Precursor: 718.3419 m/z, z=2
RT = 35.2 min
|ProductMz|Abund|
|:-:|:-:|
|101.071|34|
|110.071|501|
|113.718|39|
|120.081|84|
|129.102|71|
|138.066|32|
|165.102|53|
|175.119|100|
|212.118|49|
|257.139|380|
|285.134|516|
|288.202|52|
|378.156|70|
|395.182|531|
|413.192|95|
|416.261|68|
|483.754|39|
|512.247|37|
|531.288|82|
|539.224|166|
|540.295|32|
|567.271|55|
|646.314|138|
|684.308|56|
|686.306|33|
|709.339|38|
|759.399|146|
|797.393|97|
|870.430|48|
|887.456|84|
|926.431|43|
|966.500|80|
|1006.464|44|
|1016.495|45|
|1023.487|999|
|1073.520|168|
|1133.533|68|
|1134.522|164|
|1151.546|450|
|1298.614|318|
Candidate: HFQPEIQW(+31.99)YR (0.85); else something else (0.15)
Mods: dioxidation on W8
Elemental formula: C67H90N18O18
Precursor mass error: +0.8 ppm
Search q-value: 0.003
From protein: Myomesin-1 (MYOM1, P52179)
Position in protein: 436-445
Observed mass: 1434.669 Da
Order not shown by the fragments: Q7-Y9
Interpreted peaks: [(175.119, "y1"), (684.308, "y4"), (797.393, "y5"), (926.431, "y6"), (1023.487, "y7"), (512.247, "y7^2"), (1151.546, "y8"), (1298.614, "y9"), (285.134, "b2"), (413.192, "b3"), (539.224, "y3-17"), (1006.464, "y7-17"), (1133.533, "y8-18"), (1134.522, "y8-17"), (567.271, "y8-18^2"), (395.182, "b3-18"), (257.139, "a2"), (709.339, "p-18^2"), (101.071, "immonium Q"), (110.071, "immonium H"), (120.081, "immonium F")]

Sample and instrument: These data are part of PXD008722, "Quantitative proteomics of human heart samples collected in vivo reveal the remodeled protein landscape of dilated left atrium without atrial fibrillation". Derived from Homo sapiens. Sample details: material: right atrium biopsy; clinical group: mitral valve regurgitation; fraction: 12. Protease for the digest: trypsin. These are HCD spectra acquired on Q Exactive.